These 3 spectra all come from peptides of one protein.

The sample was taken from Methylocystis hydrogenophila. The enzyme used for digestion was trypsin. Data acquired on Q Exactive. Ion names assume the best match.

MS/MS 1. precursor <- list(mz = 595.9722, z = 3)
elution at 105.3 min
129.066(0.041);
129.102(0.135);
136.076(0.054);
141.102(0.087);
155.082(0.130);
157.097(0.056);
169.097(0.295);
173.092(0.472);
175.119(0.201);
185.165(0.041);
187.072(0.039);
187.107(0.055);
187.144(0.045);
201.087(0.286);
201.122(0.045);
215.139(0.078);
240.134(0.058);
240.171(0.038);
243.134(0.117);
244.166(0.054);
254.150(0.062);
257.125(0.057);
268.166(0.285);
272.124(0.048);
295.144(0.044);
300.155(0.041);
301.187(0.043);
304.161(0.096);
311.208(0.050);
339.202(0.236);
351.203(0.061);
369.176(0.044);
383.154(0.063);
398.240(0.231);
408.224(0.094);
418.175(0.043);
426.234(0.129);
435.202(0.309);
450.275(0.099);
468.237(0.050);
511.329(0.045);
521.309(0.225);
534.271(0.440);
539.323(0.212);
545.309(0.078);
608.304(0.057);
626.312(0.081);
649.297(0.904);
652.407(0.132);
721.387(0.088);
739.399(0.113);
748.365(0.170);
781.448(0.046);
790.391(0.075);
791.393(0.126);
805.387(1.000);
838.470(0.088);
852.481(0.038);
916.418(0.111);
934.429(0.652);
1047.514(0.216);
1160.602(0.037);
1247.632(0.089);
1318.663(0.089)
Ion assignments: [(129.102, "internal GV-28"), (141.102, "internal PA-28"), (157.097, "internal GV"), (169.097, "internal PA"), (173.092, "a(2)"), (175.119, "y(1)"), (187.072, "internal EG"), (201.087, "b(2)"), (201.122, "internal SL"), (215.139, "internal LE-28"), (243.134, "internal LE"), (268.166, "internal PAV"), (272.124, "internal GVD"), (300.155, "internal LEG"), (304.161, "y(2)"), (339.202, "internal PAVA"), (369.176, "b(4)"), (418.175, "y(3)-17"), (426.234, "internal PAVAS"), (435.202, "y(3)"), (534.271, "y(4)"), (608.304, "b(7)-18"), (626.312, "b(7)"), (649.297, "y(5)"), (721.387, "b(8)-18"), (739.399, "b(8)"), (748.365, "y(6)"), (805.387, "y(7)"), (852.481, "b(9)"), (916.418, "y(8)-18"), (934.429, "y(8)"), (1047.514, "y(9)"), (1160.602, "y(10)"), (1247.632, "y(11)"), (1318.663, "y(12)")]
Hits: {"AEPAVASLLEGVDVMER": "almost certain"}
Probably co-isolated: AGQFFVGATLNMFPGPK, 3+, precursor 594.64. Ions: b(2) 129.066, y(2) 244.166, b(3) 257.125, y(3) 301.187, y(4) 398.240, y(5) 545.309, y(7) 790.391

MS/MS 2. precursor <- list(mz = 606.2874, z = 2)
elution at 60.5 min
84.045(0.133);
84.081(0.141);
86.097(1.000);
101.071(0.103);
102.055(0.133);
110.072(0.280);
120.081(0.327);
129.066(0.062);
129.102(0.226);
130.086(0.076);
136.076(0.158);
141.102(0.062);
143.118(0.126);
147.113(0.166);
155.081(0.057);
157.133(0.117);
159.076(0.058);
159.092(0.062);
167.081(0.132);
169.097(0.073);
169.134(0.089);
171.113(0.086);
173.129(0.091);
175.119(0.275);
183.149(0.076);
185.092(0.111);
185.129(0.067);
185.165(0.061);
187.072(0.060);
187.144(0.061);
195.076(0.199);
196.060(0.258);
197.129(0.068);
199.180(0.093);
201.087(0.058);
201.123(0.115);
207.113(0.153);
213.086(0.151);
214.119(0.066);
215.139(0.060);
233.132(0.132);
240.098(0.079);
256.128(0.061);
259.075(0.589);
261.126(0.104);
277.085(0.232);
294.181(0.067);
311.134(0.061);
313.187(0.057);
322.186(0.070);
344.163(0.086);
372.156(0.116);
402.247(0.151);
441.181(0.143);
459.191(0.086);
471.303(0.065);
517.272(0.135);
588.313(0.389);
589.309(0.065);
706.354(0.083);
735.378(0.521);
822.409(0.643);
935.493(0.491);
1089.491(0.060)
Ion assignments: [(84.045, "imm E-18"), (86.097, "imm L/I"), (102.055, "a(1)"), (120.081, "imm F"), (159.076, "internal AD-28"), (173.129, "internal LS-28"), (175.119, "y(1)"), (187.072, "internal AD"), (201.123, "internal LS"), (213.086, "b(2)-64"), (233.132, "internal M[+15.9949]L-28"), (259.075, "b(2)-18"), (261.126, "internal M[+15.9949]L"), (277.085, "b(2)"), (372.156, "b(3)-18"), (402.247, "y(3)"), (459.191, "b(4)-18"), (517.272, "y(4)"), (588.313, "y(5)"), (735.378, "y(6)"), (822.409, "y(7)"), (935.493, "y(8)")]
Hits: {"EM[+15.9949]LSFADNLR": "almost certain"}

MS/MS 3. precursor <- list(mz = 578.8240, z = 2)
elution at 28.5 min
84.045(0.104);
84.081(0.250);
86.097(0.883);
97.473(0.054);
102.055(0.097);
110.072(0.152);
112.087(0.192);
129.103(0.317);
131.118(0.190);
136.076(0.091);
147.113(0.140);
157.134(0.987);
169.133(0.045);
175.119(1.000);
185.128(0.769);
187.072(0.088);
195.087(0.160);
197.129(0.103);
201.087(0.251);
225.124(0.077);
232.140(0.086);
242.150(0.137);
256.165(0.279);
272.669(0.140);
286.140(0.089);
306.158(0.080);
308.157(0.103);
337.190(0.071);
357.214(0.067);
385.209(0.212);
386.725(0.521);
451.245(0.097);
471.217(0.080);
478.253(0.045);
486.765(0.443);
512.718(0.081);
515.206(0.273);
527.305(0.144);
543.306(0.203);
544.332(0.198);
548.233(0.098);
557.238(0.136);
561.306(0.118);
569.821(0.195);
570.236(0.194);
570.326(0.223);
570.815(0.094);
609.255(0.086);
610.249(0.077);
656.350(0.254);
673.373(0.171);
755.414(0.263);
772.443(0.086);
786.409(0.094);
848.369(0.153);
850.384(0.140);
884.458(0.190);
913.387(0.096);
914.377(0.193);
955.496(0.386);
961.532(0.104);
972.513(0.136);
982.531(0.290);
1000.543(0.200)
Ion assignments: [(84.045, "imm E-18"), (86.097, "imm L/I"), (102.055, "imm E"), (112.087, "imm R-17"), (157.134, "a(2)"), (175.119, "y(1)"), (185.128, "b(2)"), (201.087, "internal AE"), (256.165, "b(3)"), (337.190, "y(5)^2"), (357.214, "a(4)"), (385.209, "b(4)"), (386.725, "y(6)^2"), (451.245, "y(7)^2"), (478.253, "y(8)-17^2"), (486.765, "y(8)^2"), (527.305, "y(4)-17"), (543.306, "y(9)^2"), (544.332, "y(4)"), (569.821, "p-18^2"), (570.326, "p-18^2 isotope"), (656.350, "y(5)-17"), (673.373, "y(5)"), (755.414, "y(6)-17"), (772.443, "y(6)"), (884.458, "y(7)-17"), (955.496, "y(8)-17"), (972.513, "y(8)"), (982.531, "b(9)")]
Hits: {"ALAEVENVRR": "almost certain"}

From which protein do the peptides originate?
Protein GrpE (grpE, A0A3G8M1I1, Methylocystis rosea).

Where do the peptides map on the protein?
ALAEVENVRR (60-69), EMLSFADNLR (89-98), AEPAVASLLEGVDVMER (110-126).

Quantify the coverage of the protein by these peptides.
Together they cover 37 out of 198 residues (19%).